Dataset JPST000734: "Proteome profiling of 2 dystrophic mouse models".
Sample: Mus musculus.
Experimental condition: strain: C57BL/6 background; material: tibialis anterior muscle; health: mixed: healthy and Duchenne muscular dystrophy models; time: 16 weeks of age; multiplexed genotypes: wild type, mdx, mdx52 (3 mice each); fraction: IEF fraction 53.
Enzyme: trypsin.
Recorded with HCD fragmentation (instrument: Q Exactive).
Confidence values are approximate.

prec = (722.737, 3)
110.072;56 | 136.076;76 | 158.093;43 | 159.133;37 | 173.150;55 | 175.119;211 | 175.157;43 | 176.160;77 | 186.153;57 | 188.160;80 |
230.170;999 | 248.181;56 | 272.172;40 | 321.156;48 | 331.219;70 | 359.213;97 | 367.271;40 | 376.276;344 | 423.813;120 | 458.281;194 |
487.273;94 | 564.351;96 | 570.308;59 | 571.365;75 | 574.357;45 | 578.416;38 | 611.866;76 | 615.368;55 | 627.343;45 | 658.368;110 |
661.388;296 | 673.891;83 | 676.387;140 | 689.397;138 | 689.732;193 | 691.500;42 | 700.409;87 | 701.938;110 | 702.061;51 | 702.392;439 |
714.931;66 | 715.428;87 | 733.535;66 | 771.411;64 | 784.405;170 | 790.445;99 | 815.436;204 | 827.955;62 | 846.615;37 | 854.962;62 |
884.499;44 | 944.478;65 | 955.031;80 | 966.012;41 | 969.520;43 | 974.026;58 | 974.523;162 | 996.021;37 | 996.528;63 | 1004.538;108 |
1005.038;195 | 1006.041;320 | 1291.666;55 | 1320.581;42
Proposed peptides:
1. [TMT6plex]-K[Succinyl]LEDEC[Carbamidomethyl]SELK[TMT6plex]K[TMT6plex] | 0.90
PTMs: a TMT 6/10/11-plex tag on the N-terminus, succinylation on K1, carbamidomethylation on C6, a TMT 6/10/11-plex tag on K10 and a TMT 6/10/11-plex tag on K11; Explained intensity: 36%; Backbone bonds with an ion: 8 of 10; Neutral mass: 2165.189 Da
Assigned peaks: 376.276 y1 +K[TMT6plex] | 733.535 y2 +K[TMT6plex] | 367.271 y2 2+ | 846.615 y3 +L | 423.813 y3 2+ | 611.866 y6 2+ +C[Carbamidomethyl]SE | 676.387 y7 2+ +E | 854.962 y10 2+ +LED | 570.308 y10 3+ | 458.281 b1 +[TMT6plex]-K[Succinyl] | 571.365 b2 +L | 700.409 b3 +E | 815.436 b4 +D | 944.478 b5 +E | 1320.581 b8 +C[Carbamidomethyl]SE | 230.170 cleaved tag